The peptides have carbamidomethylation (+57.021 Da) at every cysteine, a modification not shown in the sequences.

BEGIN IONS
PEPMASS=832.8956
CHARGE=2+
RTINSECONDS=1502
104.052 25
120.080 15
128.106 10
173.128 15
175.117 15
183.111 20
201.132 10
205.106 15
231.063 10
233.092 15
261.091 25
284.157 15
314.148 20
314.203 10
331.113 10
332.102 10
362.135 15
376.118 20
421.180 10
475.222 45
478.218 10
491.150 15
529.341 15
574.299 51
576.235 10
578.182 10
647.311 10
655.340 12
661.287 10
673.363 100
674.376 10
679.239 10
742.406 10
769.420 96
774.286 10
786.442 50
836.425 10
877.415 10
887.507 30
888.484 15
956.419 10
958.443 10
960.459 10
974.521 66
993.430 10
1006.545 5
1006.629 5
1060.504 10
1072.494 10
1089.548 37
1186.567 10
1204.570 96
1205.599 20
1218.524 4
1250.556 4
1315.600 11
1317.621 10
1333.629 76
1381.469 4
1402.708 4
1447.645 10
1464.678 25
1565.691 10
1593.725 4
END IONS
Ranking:
- VTMEDDSTLVVNGER [almost certain]
Mods: none
Formula: C67H113N19O28S
Calculated mass: 1663.7723 Da
Precursor error: +2.6 ppm
Backbone bonds with an ion: 12 of 14
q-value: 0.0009
Protein match: 17.1 kDa class II heat shock protein-like (LOC101504383, A0A1S2Y9D7)
Protein's organism: Cicer arietinum
Residues whose order the peaks leave open: N12-E14
Peaks accounted for: y1 = 175.117, y4 = 475.222, y5 = 574.299, y6 = 673.363, y7 = 786.442, y8 = 887.507, y9 = 974.521, y10 = 1089.548, y11 = 1204.570, y12 = 1333.629, y13 = 1464.678, y14 = 1565.691, b5 = 576.235, y6-H2O = 655.340, y7-NH3 = 769.420, y11-H2O = 1186.567, y12-H2O = 1315.600, y13-NH3 = 1447.645, b2-H2O = 183.111, b3-H2O = 314.148, a2 = 173.128, TM internal = 233.092, ME internal = 261.091, TLV internal = 314.203, TME internal = 362.135, MED internal = 376.118, immonium M = 104.052

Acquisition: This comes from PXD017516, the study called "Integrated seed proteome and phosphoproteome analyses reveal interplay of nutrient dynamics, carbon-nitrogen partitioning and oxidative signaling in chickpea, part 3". The sample analysed here came from Cicer arietinum. Conditions of this sample: material: seed; extract: TiO2 phosphopeptide enrichment. Proteins were digested with trypsin. Instrument for these spectra: TripleTOF 6600.